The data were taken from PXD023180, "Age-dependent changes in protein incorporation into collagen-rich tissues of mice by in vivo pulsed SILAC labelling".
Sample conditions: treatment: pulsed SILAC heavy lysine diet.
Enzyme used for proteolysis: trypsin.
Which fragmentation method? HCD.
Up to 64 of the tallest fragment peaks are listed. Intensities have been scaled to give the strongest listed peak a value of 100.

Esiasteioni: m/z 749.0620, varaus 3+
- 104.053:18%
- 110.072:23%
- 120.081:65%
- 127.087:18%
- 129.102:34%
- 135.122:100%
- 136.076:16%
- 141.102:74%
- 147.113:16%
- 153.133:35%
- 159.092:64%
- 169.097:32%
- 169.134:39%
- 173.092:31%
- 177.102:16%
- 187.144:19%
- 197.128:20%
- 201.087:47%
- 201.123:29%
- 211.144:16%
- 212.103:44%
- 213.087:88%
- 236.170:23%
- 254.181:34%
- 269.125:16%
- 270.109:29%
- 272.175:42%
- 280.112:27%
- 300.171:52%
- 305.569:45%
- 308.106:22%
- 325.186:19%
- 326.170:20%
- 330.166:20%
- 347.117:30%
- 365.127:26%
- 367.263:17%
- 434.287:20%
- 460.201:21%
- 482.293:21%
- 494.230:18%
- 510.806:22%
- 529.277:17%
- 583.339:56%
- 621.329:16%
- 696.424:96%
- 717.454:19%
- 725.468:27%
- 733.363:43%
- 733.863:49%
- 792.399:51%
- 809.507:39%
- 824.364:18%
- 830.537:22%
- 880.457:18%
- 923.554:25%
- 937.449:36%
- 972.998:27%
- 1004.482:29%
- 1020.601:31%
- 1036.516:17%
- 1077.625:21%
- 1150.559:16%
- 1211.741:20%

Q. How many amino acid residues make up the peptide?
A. Length: 20 residues.

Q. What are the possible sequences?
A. K[+6.0201]IWC[+57.0215]FGPDGTGPNILTDITK[+6.0201]
Probability: 99%

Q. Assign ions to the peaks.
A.
y1+ 153.133
y2+ 254.181
y3+ 367.263
y4+ 482.293
y5+ 583.339
y6+ 696.424
y7+ 809.507
y8+ 923.554
y9+ 1020.601
y9++ 510.806
y10+ 1077.625
b3+ 434.287
y1-H2O+ 135.122
y2-H2O+ 236.170
int GPN 269.125
int GPD 270.109
int PNI 325.186
int LTD 330.166
int C[+57.0215]FG 365.127
int IWC[+57.0215] 460.201
immonium F 120.081
immonium W 159.092

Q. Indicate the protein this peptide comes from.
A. Elongation factor 2 (Eef2, P58252), residues 648 to 667.

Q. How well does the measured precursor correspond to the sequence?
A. Calculated m/z: 749.0623; error: -0.4 ppm.

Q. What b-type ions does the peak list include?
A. b3.